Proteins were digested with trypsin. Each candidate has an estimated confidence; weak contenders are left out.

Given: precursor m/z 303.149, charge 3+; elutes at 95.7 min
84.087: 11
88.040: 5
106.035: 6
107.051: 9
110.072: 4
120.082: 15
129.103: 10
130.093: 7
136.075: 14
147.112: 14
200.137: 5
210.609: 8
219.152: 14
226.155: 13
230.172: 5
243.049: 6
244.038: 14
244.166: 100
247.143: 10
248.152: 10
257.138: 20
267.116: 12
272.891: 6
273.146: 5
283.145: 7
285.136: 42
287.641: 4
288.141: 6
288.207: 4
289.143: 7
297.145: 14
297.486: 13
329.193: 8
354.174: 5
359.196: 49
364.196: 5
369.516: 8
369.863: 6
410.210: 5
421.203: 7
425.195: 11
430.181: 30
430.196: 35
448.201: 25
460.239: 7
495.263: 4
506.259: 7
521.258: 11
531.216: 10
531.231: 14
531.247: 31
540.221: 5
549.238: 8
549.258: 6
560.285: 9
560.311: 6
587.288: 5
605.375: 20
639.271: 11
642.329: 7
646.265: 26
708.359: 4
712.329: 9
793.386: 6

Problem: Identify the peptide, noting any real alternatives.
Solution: HFYTDPK
Match confidence: 0.90

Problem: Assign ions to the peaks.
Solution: y1 (147.112), y2 (244.166), y3 (359.196), y4 (460.239), b2 (285.136), b3 (448.201), b4 (549.238), y1-H2O (129.103), y2-H2O (226.155), b3-H2O (430.181), b4-H2O (531.231), b5-H2O (646.265), a2 (257.138), parent-H2O³⁺ (297.145), D immonium (88.040), H immonium (110.072), F immonium (120.082), Y immonium (136.075)

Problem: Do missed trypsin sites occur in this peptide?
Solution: There are none.